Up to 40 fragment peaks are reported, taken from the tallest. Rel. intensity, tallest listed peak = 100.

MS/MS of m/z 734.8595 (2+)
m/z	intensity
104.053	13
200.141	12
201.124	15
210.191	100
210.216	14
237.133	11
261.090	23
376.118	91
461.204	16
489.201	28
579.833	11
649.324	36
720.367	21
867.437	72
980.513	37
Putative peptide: MEDIIFAGSDSRK [99%]
Mods: none | Elemental formula: C62H101N17O22S | Calculated mass: 1467.7028 Da | Bonds covered: 6 of 12 | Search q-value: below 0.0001 | From protein: Chromosome partition protein Smc (smc, P51834) | Protein positions: 61-73 | Protein's organism: Bacillus subtilis | Precursor neutral mass: 1467.704 Da
Ions assigned: immonium M (104.05); b2 (261.09); b3 (376.12); a4 (461.20); b4 (489.20); y6 (649.32); y7 (720.37); y8 (867.44); y9 (980.51)

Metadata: Source species: Bacillus subtilis subsp. subtilis str. 168. The sample: strain: 168. Protein digestion was performed with trypsin. Recorded on Q Exactive.